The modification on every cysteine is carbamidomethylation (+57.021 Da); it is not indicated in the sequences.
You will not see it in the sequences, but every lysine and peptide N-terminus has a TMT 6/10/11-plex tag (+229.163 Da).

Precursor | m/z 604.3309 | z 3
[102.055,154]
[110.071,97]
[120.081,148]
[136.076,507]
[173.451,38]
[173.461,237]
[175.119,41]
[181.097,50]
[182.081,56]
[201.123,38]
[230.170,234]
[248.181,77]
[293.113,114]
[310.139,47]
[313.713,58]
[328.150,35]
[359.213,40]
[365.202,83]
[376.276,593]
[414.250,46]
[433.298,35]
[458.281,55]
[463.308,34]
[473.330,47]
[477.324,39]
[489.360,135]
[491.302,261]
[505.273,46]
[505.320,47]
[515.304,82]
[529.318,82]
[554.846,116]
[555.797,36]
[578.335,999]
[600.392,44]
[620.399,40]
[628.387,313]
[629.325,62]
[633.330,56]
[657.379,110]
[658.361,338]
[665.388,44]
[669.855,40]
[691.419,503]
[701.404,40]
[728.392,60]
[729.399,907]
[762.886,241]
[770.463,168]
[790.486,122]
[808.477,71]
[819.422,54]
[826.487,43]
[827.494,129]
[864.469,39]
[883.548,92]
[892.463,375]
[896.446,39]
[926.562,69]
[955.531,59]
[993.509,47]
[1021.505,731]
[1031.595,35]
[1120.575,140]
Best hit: EVAEAYEVLSDK (very strong)
PTMs: only the fixed ones; Monoisotopic mass: 1809.9766 Da; Error: -3.2 ppm; Share of listed intensity explained: 66%; Backbone bonds with an ion: 11 of 11; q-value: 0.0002; Protein: DnaJ homolog subfamily B member 2 (DNAJB2, P25686); Residues: 48-59; Species: Homo sapiens; Measured neutral mass: 1809.971 Da; Order not fixed by the main ion series: none
Peak assignments:
[102.055,154] <imm E>
[110.071,97] <unknown>
[120.081,148] <unknown>
[136.076,507] <imm Y>
[173.451,38] <unknown>
[173.461,237] <unknown>
[175.119,41] <unknown>
[181.097,50] <unknown>
[182.081,56] <unknown>
[201.123,38] <int LS>
[230.170,234] <tag ion>
[248.181,77] <unknown>
[293.113,114] <int YE>
[310.139,47] <unknown>
[313.713,58] <unknown>
[328.150,35] <unknown>
[359.213,40] <b1>
[365.202,83] <unknown>
[376.276,593] <y1>
[414.250,46] <unknown>
[433.298,35] <unknown>
[458.281,55] <b2>
[463.308,34] <unknown>
[473.330,47] <unknown>
[477.324,39] <unknown>
[489.360,135] <unknown>
[491.302,261] <y2>
[505.273,46] <unknown>
[505.320,47] <unknown>
[515.304,82] <unknown>
[529.318,82] <b3>
[554.846,116] <unknown>
[555.797,36] <unknown>
[578.335,999] <y3>
[600.392,44] <unknown>
[620.399,40] <unknown>
[628.387,313] <unknown>
[629.325,62] <unknown>
[633.330,56] <y9-NH3²⁺>
[657.379,110] <unknown>
[658.361,338] <b4>
[665.388,44] <unknown>
[669.855,40] <unknown>
[691.419,503] <y4>
[701.404,40] <a5>
[728.392,60] <unknown>
[729.399,907] <b5>
[762.886,241] <unknown>
[770.463,168] <unknown>
[790.486,122] <y5>
[808.477,71] <unknown>
[819.422,54] <unknown>
[826.487,43] <unknown>
[827.494,129] <unknown>
[864.469,39] <a6>
[883.548,92] <unknown>
[892.463,375] <b6>
[896.446,39] <unknown>
[926.562,69] <unknown>
[955.531,59] <unknown>
[993.509,47] <a7>
[1021.505,731] <b7>
[1031.595,35] <unknown>
[1120.575,140] <b8>

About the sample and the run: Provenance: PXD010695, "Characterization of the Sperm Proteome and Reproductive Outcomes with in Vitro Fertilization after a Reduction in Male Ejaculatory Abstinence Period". Biological source: Homo sapiens. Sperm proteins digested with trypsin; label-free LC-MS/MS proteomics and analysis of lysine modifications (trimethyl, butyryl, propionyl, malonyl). Sample conditions: material: sperm from semen; clinical group: normal. The sample was digested using trypsin. Run on Orbitrap Fusion, fragmented with HCD.